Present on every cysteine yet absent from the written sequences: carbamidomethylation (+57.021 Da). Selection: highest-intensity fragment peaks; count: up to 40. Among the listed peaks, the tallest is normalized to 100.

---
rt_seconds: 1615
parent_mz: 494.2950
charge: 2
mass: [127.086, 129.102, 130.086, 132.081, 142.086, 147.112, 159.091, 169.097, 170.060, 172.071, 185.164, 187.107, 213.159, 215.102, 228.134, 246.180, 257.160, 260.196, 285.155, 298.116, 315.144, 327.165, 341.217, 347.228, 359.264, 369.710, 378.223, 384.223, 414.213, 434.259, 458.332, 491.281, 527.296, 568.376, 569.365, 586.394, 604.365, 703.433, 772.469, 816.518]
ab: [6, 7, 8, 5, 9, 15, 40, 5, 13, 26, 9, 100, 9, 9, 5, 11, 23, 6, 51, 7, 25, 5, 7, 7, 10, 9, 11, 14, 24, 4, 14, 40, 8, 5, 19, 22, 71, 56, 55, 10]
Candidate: (carb)-GALVLGSSLK
Assignment confidence: confident, 99%
Precursor error: -0.6 ppm; Explained intensity: 46%; Residues whose order the peaks leave open: G1-A2
Matched peaks: 147.112 y1 +K; 260.196 y2 +L; 347.228 y3 +S; 434.259 y4 +S; 491.281 y5 +G; 604.365 y6 +L; 703.433 y7 +V; 816.518 y8 +L; 172.071 b2 +(carb)-GA; 285.155 b3 +L; 384.223 b4 +V; 129.102 y1-18; 130.086 y1-17; 257.160 a3; 185.164 internal LV-28; 213.159 internal LV

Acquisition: This one is from Homo sapiens. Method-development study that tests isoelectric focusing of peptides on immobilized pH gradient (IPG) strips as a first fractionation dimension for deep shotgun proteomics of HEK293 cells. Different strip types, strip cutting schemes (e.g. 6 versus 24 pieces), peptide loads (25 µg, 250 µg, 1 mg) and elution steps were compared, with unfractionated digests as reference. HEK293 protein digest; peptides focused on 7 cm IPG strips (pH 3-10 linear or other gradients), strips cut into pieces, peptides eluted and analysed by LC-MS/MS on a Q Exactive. Sample details: run type: fraction series; strain: HEK293; material: cells; fraction: 09. Peptides were produced with trypsin as the protease. Fragmentation | HCD.